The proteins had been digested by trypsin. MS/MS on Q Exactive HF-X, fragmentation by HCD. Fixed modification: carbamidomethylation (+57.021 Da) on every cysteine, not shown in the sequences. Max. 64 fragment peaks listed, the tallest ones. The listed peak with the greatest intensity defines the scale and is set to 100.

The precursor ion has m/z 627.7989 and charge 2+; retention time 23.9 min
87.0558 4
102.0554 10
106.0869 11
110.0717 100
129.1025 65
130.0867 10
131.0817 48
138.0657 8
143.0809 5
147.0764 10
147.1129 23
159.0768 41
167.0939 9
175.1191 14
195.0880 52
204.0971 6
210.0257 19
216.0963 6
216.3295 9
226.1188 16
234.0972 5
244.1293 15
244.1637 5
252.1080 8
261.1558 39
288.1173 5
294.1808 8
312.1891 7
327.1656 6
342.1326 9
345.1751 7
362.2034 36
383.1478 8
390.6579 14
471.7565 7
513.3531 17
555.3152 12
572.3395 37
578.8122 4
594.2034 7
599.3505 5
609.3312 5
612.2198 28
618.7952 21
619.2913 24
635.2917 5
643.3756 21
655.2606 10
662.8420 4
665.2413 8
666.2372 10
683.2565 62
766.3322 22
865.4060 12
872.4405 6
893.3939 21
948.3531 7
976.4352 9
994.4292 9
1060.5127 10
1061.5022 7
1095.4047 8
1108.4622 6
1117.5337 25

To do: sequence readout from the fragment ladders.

Precursor m/z 627.7989 at 2+ works out to 1253.583 Da neutral mass.

With water plus a proton (19.018) as the starting point, the y ladder from the C-terminus reads:
y1 147.1129: +128.0951 = K
y2 261.1558: +114.0429 = N
y3 362.2034: +101.0476 = T
y5 572.3395: +210.1361 = tentatively L/I + P, order unknown
y6 643.3756: +71.0361 = A
y8 872.4405: +229.0649 = tentatively D + N, order unknown
y10 1060.5127: +188.0722 = tentatively G + M, or S + T, order unknown
y11 1117.5337: +57.0210 = G
Gap from the last y ion to MH+: 137.06 = H

Reading the b ions from the N-terminus, with a proton (1.007) as the start:
b2 195.0880: +194.0807 = tentatively G + H, order unknown
b3 252.1080: +57.0200 = G
b4 383.1478: +131.0398 = M
b6 612.2198: +229.0720 = tentatively D + N, order unknown
b7 683.2565: +71.0367 = A
b9 893.3939: +210.1374 = tentatively L/I + P, order unknown
b10 994.4292: +101.0353 = T
The gap from the last b ion to the whole peptide (MH+, less water) is 242.15, which corresponds to tentatively K + N, order unknown

That gives HGGM(229.0720 Da)A(210.1374 Da)TNK; these steps do not settle the rest.

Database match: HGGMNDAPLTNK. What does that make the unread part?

229.0720 Da is ND, whose residues add up to 229.070.
210.1374 Da is PL, whose residues add up to 210.137.
Peptide mass: 1253.582 Da (calculated).

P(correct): 99%
Fragment ions:
87.0558,immonium N
110.0717,immonium H
129.1025,y1-H2O
130.0867,y1-NH3
147.1129,y1
167.0939,a2
195.0880,b2
216.0963,internal TN
234.0972,b3-H2O
244.1293,y2-NH3
252.1080,b3
261.1558,y2
294.1808,internal PLT-H2O
312.1891,internal PLT
342.1326,b7 2+
345.1751,y3-NH3
362.2034,y3
383.1478,b4
390.6579,b8 2+
555.3152,y5-NH3
572.3395,y5
594.2034,b6-H2O
612.2198,b6
618.7952,p-H2O 2+
619.2913,p-NH3 2+
643.3756,y6
655.2606,a7
665.2413,b7-H2O
666.2372,b7-NH3
683.2565,b7
872.4405,y8
893.3939,b9
976.4352,b10-H2O
994.4292,b10
1060.5127,y10
1117.5337,y11